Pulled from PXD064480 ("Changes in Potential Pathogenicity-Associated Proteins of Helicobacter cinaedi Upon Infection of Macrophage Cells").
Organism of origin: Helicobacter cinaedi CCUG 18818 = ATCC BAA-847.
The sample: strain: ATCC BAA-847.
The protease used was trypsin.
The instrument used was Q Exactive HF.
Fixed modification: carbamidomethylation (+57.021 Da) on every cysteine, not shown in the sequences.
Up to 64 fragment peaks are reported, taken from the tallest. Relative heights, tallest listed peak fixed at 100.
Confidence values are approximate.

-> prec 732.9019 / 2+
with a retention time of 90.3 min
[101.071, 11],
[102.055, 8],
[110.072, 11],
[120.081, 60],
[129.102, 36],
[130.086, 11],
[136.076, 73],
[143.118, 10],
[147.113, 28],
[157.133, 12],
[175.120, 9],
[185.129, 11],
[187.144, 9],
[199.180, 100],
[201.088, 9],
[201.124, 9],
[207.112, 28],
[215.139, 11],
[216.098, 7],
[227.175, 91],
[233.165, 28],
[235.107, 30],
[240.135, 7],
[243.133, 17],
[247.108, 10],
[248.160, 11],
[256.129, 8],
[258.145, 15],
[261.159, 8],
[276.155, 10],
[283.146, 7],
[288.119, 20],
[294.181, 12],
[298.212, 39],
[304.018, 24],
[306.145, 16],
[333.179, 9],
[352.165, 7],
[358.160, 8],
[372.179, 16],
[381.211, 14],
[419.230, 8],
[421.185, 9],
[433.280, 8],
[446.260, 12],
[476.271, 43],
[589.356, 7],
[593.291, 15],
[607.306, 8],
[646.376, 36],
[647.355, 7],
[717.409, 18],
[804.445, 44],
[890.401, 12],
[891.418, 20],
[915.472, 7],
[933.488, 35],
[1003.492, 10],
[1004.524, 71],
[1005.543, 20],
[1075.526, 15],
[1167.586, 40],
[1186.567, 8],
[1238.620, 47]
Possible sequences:
1. LLAYAESAGISIEK [high]
Theoretical neutral mass: 1463.7872 Da | Error: +1.4 ppm | Intensity explained: 69% | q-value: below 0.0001 | Protein match: Argininosuccinate synthase (argG, A0AAI8MPP7) | Residues: 158-171 | Protein's organism: Helicobacter cinaedi | Neutral mass: 1463.789 Da | Order taken from the database: S11-I12
Marked peaks: E immonium = 102.055 | y1-H2O = 129.102 | y1-NH3 = 130.086 | Y immonium = 136.076 | y1 = 147.113 | int. LA-CO = 157.133 | int. LA = 185.129 | a2 = 199.180 | int. AE = 201.088 | int. IS = 201.124 | int. AY-CO = 207.112 | int. IE-CO = 215.139 | int. SAG = 216.098 | b2 = 227.175 | int. AY = 235.107 | int. IE = 243.133 | y2-H2O = 258.145 | y2 = 276.155 | int. AES = 288.119 | b3 = 298.212 | int. AYA = 306.145 | int. LAYA = 419.230 | y4 = 476.271 | y5 = 589.356 | y6 = 646.376 | y7 = 717.409 | y8 = 804.445 | y9-H2O = 915.472 | y9 = 933.488 | y10 = 1004.524 | y11 = 1167.586 | y12 = 1238.620